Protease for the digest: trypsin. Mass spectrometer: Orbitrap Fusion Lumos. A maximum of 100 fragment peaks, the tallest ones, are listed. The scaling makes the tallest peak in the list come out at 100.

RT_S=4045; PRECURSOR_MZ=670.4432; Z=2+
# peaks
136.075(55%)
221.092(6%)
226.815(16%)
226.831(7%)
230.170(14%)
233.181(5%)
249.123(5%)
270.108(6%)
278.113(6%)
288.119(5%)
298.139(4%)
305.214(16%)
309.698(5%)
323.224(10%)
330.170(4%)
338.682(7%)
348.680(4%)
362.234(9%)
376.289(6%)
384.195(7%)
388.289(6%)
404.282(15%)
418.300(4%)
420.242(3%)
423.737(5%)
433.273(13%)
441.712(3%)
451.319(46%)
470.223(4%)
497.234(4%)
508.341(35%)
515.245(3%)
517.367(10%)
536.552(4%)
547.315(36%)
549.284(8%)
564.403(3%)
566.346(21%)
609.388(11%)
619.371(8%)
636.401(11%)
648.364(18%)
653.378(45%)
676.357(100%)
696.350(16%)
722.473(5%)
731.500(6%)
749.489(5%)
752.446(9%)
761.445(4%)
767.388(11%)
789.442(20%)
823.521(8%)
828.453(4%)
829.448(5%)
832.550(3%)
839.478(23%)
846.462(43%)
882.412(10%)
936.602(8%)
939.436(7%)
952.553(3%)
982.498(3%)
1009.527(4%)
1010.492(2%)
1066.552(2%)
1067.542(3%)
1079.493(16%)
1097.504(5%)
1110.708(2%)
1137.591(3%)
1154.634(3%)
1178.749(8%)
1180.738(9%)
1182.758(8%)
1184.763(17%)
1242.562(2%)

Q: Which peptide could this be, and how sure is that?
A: [TMTpro]-VITLTGK[TMTpro] - almost certain

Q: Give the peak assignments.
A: y(1) at 451.319, y(2) at 508.341, intact tag at 305.214, b(1) at 404.282, y(3) at 609.388, b(2) at 517.367, y(6) at 936.602, y(5) at 823.521, a(1) at 376.289, b(4) at 731.500, y(4) at 722.473, b(5) at 832.550
Looks chimeric with: [TMTpro]-DEFADGASYLQGK[TMTpro]/3 at m/z 670.35, with b(2) at 549.284, y(3) at 636.401, b(3) at 696.350, y(4) at 749.489, b(4) at 767.388, b(5) at 882.412, b(6) at 939.436, b(8) at 1097.504